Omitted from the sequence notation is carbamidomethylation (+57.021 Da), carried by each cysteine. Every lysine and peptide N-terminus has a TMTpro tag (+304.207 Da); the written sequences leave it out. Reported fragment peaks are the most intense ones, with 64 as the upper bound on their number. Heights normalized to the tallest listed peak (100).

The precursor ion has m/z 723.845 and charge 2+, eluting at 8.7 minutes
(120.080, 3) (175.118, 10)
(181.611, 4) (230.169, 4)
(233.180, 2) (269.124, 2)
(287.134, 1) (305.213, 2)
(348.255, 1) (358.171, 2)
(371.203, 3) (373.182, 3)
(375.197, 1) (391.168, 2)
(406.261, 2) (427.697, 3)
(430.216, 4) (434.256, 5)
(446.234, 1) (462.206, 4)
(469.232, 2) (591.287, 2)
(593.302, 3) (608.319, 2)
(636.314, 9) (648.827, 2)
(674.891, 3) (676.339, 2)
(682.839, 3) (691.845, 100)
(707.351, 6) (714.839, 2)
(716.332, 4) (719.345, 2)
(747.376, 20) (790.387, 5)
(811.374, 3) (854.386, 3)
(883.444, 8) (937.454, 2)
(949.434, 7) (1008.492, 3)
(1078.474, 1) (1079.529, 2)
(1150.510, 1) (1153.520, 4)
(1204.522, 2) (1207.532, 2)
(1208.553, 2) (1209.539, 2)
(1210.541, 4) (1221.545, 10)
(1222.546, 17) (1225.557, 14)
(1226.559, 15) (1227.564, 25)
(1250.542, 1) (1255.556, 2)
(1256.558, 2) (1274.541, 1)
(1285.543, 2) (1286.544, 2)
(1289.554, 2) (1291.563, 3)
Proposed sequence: ESDAM(ox)FAAER (confidence 0.99)
Molecular formula: C54[13C]7H96N14[15N]2O22S; Calculated monoisotopic mass: 1445.6781 Da; Source protein: Hepatocyte growth factor-regulated tyrosine kinase substrate (HGS, O14964); Residues: 147-156; Organism: Homo sapiens; Neutral mass: 1445.675 Da; Order not shown by the fragments: S2-D3, A8-E9
Peak identities: 120.080 [F immonium]; 175.118 [y1]; 287.134 [y2-NH3]; 305.213 [tag ion]; 358.171 [y3-NH3]; 375.197 [y3]; 406.261 [a1]; 434.256 [b1]; 446.234 [y4]; 593.302 [y5]; 608.319 [a3]; 636.314 [b3]; 676.339 [y6-CH4SO]; 691.845 [parent-CH4SO++]; 707.351 [b4]; 714.839 [parent-H2O++]; 747.376 [y7-CH4SO]; 790.387 [b5-CH4SO]; 811.374 [y7]; 854.386 [b5]; 937.454 [b6-CH4SO]; 949.434 [y9-CH4SO]; 1008.492 [b7-CH4SO]; 1079.529 [b8-CH4SO]

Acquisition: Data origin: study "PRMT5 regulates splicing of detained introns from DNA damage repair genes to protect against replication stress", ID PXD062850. Sample species: Homo sapiens. Conditions of this sample: material: Merkel cell carcinoma cells. Digestion enzyme: trypsin. Setup: Orbitrap Eclipse, HCD.